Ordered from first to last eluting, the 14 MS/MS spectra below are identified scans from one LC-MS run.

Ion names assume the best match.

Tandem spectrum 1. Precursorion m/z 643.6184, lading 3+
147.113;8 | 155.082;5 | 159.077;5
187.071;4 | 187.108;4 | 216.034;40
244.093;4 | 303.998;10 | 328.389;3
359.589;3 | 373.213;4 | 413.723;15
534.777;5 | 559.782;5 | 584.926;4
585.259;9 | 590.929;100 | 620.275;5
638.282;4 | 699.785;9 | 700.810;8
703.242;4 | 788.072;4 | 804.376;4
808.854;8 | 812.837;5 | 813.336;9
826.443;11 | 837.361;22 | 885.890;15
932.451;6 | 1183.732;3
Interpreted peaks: {"147.113": "y1 +K", "373.213": "y3 +PE", "187.108": "y3^2", "534.777": "y9^2", "700.810": "y12^2 +C(cam)GD", "808.854": "y14^2 +SE", "837.361": "y15^2 +G", "885.890": "y16^2 +P", "590.929": "y16^3", "159.077": "b2 +AS"}
Sequence: ASPGSEC(cam)GDEAQRPNPEK
P(correct): 0.90

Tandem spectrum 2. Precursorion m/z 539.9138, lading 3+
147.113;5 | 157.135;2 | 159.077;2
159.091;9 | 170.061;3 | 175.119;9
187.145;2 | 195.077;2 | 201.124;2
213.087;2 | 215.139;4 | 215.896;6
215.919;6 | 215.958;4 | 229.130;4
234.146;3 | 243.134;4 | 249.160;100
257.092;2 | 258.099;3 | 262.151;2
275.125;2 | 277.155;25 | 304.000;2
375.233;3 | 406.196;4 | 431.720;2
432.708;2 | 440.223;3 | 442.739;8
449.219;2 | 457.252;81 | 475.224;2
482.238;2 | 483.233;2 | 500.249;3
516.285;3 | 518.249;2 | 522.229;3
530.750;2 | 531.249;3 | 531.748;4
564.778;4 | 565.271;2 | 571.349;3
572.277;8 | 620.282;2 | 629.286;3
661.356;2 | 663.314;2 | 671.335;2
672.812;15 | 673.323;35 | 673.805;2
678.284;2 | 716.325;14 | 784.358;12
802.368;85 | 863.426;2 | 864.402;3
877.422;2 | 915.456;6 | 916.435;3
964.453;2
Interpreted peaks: {"175.119": "y1 +R", "475.224": "y5", "671.335": "y7 +PV", "442.739": "y9^2 +GR", "500.249": "y10^2 +D", "564.778": "y11^2 +E", "629.286": "y12^2 +E", "672.812": "y13^2 +S", "716.325": "y14^2 +S", "620.282": "y12-H2O^2", "159.091": "Imm-W"}
Sequence: WSSEEDGRPVAGGDR
P(correct): 0.90
Probably co-isolated: YIETDPANR, charge 2, m/z 539.76; its peaks: b2 277.155, b3 406.196, y4 457.252, y5 572.277, y6 673.323, y7 802.368, y8 915.456

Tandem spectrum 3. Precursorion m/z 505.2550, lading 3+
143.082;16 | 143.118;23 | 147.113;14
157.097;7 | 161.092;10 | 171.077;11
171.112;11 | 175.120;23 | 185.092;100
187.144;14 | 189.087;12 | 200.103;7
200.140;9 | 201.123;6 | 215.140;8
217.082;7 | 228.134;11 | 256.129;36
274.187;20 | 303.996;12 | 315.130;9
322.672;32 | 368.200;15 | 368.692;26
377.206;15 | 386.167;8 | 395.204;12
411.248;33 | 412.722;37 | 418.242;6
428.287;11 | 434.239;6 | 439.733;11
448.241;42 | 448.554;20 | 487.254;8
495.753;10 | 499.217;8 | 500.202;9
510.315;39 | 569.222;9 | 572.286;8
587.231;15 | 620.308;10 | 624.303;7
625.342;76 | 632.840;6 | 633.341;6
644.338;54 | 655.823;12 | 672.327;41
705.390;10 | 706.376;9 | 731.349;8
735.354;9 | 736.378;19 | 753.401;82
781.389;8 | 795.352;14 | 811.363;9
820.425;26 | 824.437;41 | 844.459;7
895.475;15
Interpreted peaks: {"147.113": "y1 +K", "418.242": "y3 +DR", "644.338": "y5 +PE", "322.672": "y5^2", "844.459": "y7 +SL", "487.254": "y8^2 +E", "672.327": "y12^2", "448.554": "y12^3", "171.112": "b2 +AV", "143.118": "a2"}
Sequence: AVPGSEESLPEDRK
P(correct): 0.90

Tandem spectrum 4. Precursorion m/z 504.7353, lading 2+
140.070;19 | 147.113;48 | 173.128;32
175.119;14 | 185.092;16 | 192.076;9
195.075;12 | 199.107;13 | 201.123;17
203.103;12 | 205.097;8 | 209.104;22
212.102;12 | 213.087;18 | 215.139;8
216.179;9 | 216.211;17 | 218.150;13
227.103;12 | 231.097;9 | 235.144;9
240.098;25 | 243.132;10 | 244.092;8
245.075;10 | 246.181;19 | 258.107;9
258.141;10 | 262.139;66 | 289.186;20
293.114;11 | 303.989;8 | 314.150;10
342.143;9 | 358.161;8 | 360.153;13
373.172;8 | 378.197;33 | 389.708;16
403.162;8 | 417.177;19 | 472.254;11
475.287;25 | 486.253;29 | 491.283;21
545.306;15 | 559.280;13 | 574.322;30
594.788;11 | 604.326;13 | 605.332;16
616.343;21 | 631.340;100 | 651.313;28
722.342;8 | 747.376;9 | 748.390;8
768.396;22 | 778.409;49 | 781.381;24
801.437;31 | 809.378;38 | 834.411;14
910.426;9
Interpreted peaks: {"147.113": "y1 +K", "378.197": "y4 +SSG", "491.283": "y5 +I", "651.313": "y6 +C(cam)", "245.075": "b2 +ED", "358.161": "b3 +L", "747.376": "y7-NH3"}
Sequence: EDLC(cam)ISSGK
P(correct): 0.90

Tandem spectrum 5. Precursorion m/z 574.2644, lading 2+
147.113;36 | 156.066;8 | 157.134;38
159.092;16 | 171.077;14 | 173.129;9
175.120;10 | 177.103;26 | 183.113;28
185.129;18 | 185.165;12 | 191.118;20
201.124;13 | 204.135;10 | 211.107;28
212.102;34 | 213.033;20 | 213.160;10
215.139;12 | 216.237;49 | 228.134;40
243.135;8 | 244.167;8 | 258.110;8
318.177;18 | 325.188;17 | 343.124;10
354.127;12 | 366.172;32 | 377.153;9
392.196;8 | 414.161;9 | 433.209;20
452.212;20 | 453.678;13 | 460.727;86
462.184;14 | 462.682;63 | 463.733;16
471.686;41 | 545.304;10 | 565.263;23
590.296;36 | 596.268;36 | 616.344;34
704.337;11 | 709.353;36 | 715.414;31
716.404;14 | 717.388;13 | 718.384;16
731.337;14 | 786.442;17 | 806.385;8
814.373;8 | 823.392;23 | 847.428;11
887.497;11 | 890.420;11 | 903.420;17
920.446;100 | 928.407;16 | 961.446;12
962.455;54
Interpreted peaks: {"147.113": "y1 +K", "392.196": "y3 +MN", "590.296": "y5 +PT", "704.337": "y6 +N", "890.420": "y7 +W", "258.110": "b2 +QE", "565.263": "precursor-H2O^2", "159.092": "Imm-W"}
Sequence: QEWNPTMNK
P(correct): 0.90

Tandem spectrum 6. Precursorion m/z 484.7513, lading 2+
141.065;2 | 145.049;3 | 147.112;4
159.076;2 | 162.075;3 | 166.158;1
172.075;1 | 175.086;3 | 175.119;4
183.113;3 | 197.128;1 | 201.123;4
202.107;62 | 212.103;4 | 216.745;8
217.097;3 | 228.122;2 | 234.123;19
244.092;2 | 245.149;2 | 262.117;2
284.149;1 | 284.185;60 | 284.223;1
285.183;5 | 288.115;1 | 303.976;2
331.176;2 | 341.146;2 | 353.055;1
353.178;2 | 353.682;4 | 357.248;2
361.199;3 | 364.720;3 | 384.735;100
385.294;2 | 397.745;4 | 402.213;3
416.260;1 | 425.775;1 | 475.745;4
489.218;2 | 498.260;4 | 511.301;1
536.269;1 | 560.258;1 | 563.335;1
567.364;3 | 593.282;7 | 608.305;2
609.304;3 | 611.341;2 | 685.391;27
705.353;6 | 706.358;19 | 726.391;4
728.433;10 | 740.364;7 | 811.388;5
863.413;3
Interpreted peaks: {"175.119": "y1 +R", "361.199": "y2 +W", "498.260": "y3 +H", "611.341": "y4 +L", "608.305": "b5", "201.123": "a2", "475.745": "precursor-H2O^2"}
Sequence: EVELHWR
P(correct): 0.90

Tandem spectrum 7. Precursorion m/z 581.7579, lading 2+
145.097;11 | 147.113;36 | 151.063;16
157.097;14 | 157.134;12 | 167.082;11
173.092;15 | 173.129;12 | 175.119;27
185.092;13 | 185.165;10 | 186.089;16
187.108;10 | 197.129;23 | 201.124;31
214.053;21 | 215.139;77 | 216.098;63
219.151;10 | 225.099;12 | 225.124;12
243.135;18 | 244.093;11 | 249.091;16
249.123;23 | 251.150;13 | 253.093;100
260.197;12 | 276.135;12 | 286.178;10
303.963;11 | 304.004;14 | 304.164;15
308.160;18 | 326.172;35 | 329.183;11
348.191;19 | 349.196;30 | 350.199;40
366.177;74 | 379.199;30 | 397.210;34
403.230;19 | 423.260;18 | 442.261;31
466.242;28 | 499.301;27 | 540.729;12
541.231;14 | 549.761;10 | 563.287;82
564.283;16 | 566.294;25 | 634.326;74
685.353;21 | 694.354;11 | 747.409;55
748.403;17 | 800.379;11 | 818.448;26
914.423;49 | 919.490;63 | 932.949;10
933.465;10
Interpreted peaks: {"147.113": "y1 +K", "260.197": "y2 +L", "423.260": "y3 +Y", "685.353": "y5 +FD", "800.379": "y6 +D", "914.423": "y7 +N", "249.091": "b2 +TM(ox)", "185.092": "b2-CH4SO", "549.761": "precursor-CH4SO^2"}
Sequence: TM(ox)NDFDYLK
P(correct): 0.90
Probably co-isolated: EITALAPSTMK, charge 2, m/z 581.31; its peaks: b2 243.135, y3 379.199, y5 563.287, y6 634.326, y7 747.409, y8 818.448, y9 919.490

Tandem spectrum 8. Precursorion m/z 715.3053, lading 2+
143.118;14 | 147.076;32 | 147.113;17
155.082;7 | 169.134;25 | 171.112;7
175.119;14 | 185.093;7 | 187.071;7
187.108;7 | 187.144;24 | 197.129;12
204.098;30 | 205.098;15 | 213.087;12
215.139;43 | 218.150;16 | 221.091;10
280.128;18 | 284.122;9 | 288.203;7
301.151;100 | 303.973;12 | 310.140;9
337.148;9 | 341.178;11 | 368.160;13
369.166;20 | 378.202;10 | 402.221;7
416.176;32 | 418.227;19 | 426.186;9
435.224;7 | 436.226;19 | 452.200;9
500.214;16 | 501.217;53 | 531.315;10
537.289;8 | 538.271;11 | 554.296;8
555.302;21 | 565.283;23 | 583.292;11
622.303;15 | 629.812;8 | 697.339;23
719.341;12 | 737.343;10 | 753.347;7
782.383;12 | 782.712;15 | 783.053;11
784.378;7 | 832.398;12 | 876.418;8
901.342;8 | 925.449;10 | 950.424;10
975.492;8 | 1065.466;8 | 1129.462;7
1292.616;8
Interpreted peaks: {"147.076": "y1 +Q", "204.098": "y2 +G", "301.151": "y3 +P", "416.176": "y4 +D", "901.342": "b8", "1129.462": "b10 +ID", "187.071": "y2-NH3", "284.122": "y3-NH3", "950.424": "b9-CH4SO"}
Sequence: M(ox)FGSSM(ox)DLIDPGQ
P(correct): 0.90

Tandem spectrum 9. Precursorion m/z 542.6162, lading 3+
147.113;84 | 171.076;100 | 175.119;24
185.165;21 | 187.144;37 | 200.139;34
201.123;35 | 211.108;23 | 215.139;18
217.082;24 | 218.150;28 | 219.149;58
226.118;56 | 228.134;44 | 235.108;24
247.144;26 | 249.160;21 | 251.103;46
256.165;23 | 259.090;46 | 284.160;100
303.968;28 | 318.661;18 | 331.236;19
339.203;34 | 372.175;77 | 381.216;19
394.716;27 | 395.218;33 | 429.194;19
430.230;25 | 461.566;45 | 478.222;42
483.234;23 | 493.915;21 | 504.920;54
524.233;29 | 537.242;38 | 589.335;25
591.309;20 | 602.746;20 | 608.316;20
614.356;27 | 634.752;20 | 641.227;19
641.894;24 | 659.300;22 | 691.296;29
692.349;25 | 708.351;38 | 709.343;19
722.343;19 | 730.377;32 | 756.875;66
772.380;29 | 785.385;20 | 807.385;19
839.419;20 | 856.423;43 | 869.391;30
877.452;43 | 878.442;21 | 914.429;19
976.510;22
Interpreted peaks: {"147.113": "y1 +K", "218.150": "y2 +A", "381.216": "y3 +Y", "730.377": "y6 +TTF", "877.452": "y7 +F", "976.510": "y8 +V", "708.351": "y12^2", "756.875": "y13^2 +P", "504.920": "y13^3", "200.139": "y2-H2O", "201.123": "y2-NH3", "878.442": "b8-H2O"}
Sequence: IPNSTHVFTTFYAK
P(correct): 0.99

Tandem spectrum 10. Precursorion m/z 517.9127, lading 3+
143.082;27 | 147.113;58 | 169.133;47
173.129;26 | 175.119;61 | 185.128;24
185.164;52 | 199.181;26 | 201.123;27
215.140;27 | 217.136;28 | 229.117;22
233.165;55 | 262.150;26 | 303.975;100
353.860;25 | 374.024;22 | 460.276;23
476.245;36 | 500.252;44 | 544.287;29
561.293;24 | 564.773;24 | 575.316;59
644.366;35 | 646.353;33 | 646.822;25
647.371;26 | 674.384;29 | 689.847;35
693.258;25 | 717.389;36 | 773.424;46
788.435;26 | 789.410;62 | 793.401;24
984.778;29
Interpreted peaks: {"175.119": "y1 +R", "476.245": "y4 +ETA", "575.316": "y5 +V", "646.353": "y6 +A", "717.389": "y7 +A", "788.435": "y8 +A"}
Sequence: C(cam)SGVASMAAAAVETAR
P(correct): 0.90

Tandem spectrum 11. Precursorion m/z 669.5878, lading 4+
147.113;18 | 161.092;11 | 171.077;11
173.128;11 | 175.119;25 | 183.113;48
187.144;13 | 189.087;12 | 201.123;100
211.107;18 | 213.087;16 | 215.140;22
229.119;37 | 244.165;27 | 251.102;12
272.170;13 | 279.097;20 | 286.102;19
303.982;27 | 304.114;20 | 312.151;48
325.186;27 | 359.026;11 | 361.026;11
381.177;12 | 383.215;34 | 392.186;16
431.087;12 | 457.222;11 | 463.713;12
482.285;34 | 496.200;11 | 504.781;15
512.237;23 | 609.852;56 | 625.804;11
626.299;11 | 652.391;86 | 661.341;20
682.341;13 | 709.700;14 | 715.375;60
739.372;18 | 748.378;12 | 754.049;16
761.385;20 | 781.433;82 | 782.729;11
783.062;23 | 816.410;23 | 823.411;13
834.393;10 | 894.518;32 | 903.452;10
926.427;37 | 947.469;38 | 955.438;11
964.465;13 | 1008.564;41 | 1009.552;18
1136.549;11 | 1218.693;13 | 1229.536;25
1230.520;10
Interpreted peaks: {"175.119": "y1 +R", "383.215": "y3 +AH", "482.285": "y4 +V", "652.391": "y6 +GL", "781.433": "y7 +E", "894.518": "y8 +L", "1008.564": "y9 +N", "504.781": "y9^2", "1218.693": "y11 +PL", "609.852": "y11^2", "715.375": "y19^3", "782.729": "y21^3 +SD", "816.410": "y22^3 +T", "229.119": "b2 +EV", "834.393": "b15^2", "211.107": "b2-H2O", "201.123": "a2", "161.092": "internal-TS-CO", "171.077": "internal-TS-H2O", "189.087": "internal-TS", "213.087": "internal-DP", "286.102": "internal-TSD-H2O", "304.114": "internal-TSD", "325.186": "internal-PLN", "783.062": "y21^3 iso1"}
Sequence: EVTSDPSRTPEEEPLNLEGLVAHR
P(correct): 0.90

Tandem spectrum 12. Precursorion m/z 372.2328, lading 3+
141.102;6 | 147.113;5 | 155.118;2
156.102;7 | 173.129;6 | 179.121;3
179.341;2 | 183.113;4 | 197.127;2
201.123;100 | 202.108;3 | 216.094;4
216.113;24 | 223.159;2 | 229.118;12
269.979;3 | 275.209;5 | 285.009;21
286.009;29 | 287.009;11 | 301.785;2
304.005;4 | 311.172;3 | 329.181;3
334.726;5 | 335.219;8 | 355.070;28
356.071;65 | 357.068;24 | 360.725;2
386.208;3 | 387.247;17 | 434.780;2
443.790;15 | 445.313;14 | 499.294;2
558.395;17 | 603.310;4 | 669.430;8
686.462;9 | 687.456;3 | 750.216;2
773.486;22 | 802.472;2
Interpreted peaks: {"147.113": "y1 +K", "275.209": "y2 +K", "445.313": "y4 +GI", "223.159": "y4^2", "558.395": "y5 +L", "686.462": "y6 +Q", "773.486": "y7 +S", "387.247": "y7^2", "443.790": "y8^2 +L", "229.118": "b2 +DI", "669.430": "y6-NH3", "335.219": "y6-NH3^2", "434.780": "y8-H2O^2", "201.123": "a2", "311.172": "internal-LSQ-H2O", "329.181": "internal-LSQ"}
Sequence: DILSQLGIKK
P(correct): 0.99

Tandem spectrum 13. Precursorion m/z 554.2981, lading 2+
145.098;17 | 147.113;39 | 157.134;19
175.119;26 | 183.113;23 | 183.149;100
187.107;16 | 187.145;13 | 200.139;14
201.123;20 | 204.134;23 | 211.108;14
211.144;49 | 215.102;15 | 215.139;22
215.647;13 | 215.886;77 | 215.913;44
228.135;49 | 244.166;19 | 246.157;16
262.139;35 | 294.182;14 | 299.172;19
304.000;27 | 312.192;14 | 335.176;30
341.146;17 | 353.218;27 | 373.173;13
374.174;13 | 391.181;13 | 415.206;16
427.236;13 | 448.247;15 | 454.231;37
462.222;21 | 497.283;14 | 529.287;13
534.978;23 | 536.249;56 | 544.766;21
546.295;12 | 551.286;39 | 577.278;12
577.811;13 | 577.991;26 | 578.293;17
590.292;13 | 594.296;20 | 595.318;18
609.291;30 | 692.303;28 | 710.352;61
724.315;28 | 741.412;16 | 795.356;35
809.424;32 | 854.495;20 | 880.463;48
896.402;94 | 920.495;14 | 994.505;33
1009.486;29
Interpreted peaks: {"147.113": "y1 +K", "204.134": "y2 +G", "335.176": "y3 +M", "710.352": "y6 +DFL", "809.424": "y7 +V", "880.463": "y8 +A", "994.505": "y9 +N", "228.135": "b2 +IN", "299.172": "b3 +A", "187.107": "y2-NH3", "211.108": "b2-NH3", "200.139": "a2"}
Sequence: INAVDFLMGK
P(correct): 0.99

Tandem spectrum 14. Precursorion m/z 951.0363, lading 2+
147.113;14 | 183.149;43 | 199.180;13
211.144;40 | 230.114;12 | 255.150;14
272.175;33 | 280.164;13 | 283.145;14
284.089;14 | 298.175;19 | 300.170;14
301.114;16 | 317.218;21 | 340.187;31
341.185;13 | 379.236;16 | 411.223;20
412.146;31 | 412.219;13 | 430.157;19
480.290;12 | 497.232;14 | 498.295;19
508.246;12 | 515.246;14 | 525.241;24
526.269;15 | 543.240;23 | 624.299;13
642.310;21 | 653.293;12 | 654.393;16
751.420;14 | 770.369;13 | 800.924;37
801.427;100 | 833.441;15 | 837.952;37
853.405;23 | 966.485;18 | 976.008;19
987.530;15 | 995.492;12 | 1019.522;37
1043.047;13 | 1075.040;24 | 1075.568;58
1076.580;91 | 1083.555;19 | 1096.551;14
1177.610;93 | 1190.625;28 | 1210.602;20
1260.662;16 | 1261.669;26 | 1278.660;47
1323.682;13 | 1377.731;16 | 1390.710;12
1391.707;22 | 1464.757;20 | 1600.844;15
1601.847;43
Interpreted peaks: {"147.113": "y1 +K", "1177.610": "y11", "1278.660": "y12 +T", "1377.731": "y13 +V", "1464.757": "y14 +S", "837.952": "y16^2 +PL", "199.180": "a2"}
Sequence: LLPLSVTPEAFSGTVIEK
P(correct): 0.90
Probably co-isolated: EGDQIVGATIYFDNLQSGEVTQLLNTM(ox)GHHTVGLK, charge 4, m/z 951.23; its peaks: y3 317.218, b4 430.157, b5 543.240, b6 642.310, y6 654.393, b8 770.369, y10 1096.551, y11 1210.602, y12 1323.682

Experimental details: Sample species: Bos taurus. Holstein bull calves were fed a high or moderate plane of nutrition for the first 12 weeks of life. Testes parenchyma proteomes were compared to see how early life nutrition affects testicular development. The sample: material: testes parenchyma. The proteins underwent trypsin digestion. Tandem mass spectra were obtained on Q Exactive by means of HCD fragmentation.